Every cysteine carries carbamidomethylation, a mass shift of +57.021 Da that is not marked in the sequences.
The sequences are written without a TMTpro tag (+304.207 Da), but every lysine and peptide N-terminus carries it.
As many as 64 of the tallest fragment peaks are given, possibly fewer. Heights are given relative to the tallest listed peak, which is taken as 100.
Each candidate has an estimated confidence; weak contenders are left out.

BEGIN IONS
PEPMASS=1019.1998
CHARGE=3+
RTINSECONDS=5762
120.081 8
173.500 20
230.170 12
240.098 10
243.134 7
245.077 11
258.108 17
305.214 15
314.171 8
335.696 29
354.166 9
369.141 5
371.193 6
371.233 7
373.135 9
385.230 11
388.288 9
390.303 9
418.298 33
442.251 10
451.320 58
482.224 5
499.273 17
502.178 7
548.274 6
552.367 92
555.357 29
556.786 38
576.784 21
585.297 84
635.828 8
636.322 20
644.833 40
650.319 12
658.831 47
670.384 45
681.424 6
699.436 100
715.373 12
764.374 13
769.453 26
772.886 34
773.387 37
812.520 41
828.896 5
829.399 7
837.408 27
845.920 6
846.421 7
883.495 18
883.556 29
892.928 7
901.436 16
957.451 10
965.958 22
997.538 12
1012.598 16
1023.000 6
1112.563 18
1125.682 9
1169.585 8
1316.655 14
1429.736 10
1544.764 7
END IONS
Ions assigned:
m/z 120.081: imm. F
m/z 240.098: internal-EQ-H2O
m/z 243.134: internal-EL
m/z 245.077: internal-DE
m/z 258.108: internal-EQ
m/z 305.214: tag ion
m/z 314.171: internal-LEA
m/z 335.696: b3 2+
m/z 371.193: internal-QEL
m/z 373.135: internal-DEQ
m/z 385.230: b4 2+
m/z 390.303: a1
m/z 418.298: b1
m/z 442.251: b5 2+
m/z 451.320: y1
m/z 499.273: b6 2+
m/z 502.178: internal-DEQE
m/z 548.274: b7-NH3 2+
m/z 552.367: y2
m/z 555.357: b2
m/z 556.786: b7 2+
m/z 576.784: b8-NH3 2+
m/z 585.297: b8 2+
m/z 650.319: b9-NH3 2+
m/z 658.831: b9 2+
m/z 670.384: b3
m/z 681.424: y3-H2O
m/z 699.436: y3
m/z 715.373: b10 2+
m/z 764.374: b11-NH3 2+
m/z 769.453: b4
m/z 772.886: b11 2+
m/z 773.387: b11 2+ isotope
m/z 812.520: y4
m/z 828.896: b12-NH3 2+
m/z 829.399: b12-NH3 2+ isotope
m/z 837.408: b12 2+
m/z 883.495: b5
m/z 883.556: y5
m/z 892.928: b13-NH3 2+
m/z 901.436: b13 2+
m/z 957.451: b14-NH3 2+
m/z 965.958: b14 2+
m/z 997.538: b6
m/z 1012.598: y6
m/z 1112.563: b7
m/z 1125.682: y7
m/z 1169.585: b8
m/z 1316.655: b9
m/z 1429.736: b10
m/z 1544.764: b11
Best match: LHDVNNDGFLDEQELEALFTK - 99%
Elemental formula: C124[13C]14H213N29[15N]4O44
Calculated monoisotopic mass: 3054.5795 Da
Mass error: -0.6 ppm
Backbone bonds with an ion: 20 of 20
Protein match: Nucleobindin-2 (Nucb2, Q9JI85)
Organism: Rattus norvegicus
Precursor neutral mass: 3054.578 Da
Order not fixed by the main ion series: none

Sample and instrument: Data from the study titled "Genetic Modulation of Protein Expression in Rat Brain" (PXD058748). This one is from Rattus norvegicus. Experimental condition: material: whole brain. Digestion: trypsin. How were the spectra acquired? On Orbitrap Fusion, using HCD.